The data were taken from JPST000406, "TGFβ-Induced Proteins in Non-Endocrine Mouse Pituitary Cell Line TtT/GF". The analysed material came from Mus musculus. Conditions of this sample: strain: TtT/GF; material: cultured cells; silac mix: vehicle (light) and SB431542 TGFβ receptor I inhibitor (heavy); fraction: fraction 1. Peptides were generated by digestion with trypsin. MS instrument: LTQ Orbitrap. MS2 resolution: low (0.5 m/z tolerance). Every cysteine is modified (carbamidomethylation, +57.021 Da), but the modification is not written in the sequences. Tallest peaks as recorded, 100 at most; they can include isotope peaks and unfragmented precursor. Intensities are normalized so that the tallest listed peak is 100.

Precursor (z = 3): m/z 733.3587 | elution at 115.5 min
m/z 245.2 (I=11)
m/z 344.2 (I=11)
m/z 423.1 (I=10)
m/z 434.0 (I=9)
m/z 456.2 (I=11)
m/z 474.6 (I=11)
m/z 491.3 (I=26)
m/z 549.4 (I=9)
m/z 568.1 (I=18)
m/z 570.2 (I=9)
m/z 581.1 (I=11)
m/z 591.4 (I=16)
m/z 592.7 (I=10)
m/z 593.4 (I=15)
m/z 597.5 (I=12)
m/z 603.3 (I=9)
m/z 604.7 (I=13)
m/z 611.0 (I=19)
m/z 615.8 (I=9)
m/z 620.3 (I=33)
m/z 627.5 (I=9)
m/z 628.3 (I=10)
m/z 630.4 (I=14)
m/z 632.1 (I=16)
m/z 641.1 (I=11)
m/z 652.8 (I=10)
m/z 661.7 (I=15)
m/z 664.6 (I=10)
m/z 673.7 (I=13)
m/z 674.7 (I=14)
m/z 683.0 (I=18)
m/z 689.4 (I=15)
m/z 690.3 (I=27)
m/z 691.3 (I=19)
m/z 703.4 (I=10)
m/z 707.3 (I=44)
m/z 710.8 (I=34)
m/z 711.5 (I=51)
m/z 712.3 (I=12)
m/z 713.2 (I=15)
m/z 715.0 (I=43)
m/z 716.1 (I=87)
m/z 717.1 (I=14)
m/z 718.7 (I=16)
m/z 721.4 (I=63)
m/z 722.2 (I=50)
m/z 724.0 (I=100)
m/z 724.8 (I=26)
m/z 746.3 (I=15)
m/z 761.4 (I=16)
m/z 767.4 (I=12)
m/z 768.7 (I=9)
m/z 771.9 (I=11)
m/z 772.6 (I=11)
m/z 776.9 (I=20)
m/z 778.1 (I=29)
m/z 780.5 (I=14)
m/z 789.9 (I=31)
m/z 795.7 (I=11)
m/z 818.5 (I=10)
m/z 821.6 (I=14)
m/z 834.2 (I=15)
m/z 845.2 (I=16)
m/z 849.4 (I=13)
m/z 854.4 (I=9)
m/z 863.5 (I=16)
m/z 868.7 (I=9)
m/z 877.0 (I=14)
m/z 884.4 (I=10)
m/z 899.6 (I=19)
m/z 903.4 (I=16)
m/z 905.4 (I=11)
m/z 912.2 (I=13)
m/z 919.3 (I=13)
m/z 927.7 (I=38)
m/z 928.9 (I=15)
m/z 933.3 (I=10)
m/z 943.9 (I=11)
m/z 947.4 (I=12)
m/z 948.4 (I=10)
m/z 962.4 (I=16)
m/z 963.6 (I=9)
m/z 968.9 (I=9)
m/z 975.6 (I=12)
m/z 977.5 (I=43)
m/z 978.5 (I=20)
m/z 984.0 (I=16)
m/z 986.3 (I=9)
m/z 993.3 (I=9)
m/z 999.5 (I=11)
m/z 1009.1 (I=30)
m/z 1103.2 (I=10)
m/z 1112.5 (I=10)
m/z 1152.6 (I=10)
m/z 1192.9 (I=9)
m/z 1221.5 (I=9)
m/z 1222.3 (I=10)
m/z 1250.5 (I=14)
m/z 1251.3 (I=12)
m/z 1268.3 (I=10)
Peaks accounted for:
707.3,y5
927.7,b18++
710.8,b14++
620.3,y4
789.9,b16++
1009.1,b19++
491.3,y3
683.0,y12++
903.4,y16++
746.3,b15++
1250.5,b12
849.4,y7
947.4,b9
1251.3,b12 13C
344.2,y2
854.4,b17++
Proposed peptide: AGYTDQVVIGMDVAASEFYR[+6.0201] - 99%
Molecular formula: C91[13C]6H146N24O32S
Theoretical neutral mass: 2197.0457 Da
Intensity explained: 20%
Species: Mus musculus
Measured neutral mass: 2197.054 Da
Order taken from the database: A1-T4, D5-V8, G10-D12